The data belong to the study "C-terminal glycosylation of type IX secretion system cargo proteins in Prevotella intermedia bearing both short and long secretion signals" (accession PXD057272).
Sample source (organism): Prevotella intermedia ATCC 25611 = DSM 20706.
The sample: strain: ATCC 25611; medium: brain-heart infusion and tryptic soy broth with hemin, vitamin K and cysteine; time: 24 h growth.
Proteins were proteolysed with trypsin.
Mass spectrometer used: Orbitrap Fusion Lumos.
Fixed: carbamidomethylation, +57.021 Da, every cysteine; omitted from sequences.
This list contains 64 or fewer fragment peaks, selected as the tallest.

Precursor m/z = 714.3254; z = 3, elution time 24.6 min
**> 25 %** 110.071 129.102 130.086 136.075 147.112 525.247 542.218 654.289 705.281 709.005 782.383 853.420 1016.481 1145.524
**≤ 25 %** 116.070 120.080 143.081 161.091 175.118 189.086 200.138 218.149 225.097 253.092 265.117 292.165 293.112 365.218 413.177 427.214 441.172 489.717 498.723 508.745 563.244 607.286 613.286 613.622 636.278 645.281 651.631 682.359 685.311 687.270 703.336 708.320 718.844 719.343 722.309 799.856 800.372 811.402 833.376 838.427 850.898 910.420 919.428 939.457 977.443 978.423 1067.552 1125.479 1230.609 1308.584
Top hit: STDHTYKYEYAKECFAK
Confidence in the match: 0.99
Close rivals: none in contention
Calculated mass: 2139.9572 Da | Error: -1.3 ppm | Explained intensity: 82% | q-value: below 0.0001
Identified fragments: 129.10 y1-H2O | 136.08 imm Y | 782.38 y6 | 853.42 y7 | 1016.48 y8 | 654.29 y5 | 147.11 y1 | 525.25 y4 | 1145.52 y9 | 110.07 imm H | 130.09 y1-NH3 | 542.22 b5 | 705.28 b6 | 218.15 y2 | 708.32 p-H2O+++ | 636.28 y5-H2O | 850.90 y13++ | 1308.58 y10 | 687.27 b6-H2O | 800.37 y12++ | 253.09 DH internal | 833.38 b7 | 508.75 y8++ | 919.43 y14++ | 413.18 a4 | 441.17 b4 | 293.11 YE internal | 265.12 TY internal | 719.34 y11++ isotope | 161.09 a2 | 613.62 y14+++ isotope | 651.63 y15+++ | 799.86 b13-H2O++ | 200.14 y2-H2O | 685.31 y16+++ | 189.09 b2 | 718.84 y11++ | 120.08 imm F | 978.42 b8-H2O | 427.21 y7++ | 613.29 y14+++ | 225.10 DH-CO internal | 498.72 b8++ | 489.72 b8-H2O++ | 1125.48 b9 | 563.24 b9++ | 365.22 y3 | 910.42 y14-H2O++ | 292.17 YK internal
Probably co-isolated: QNSHAFNIYKQEHIQER [z=3] - 175.12 y1 | 682.36 y5 | 811.40 y6 | 939.46 y7 | 1067.55 y8 | 1230.61 y9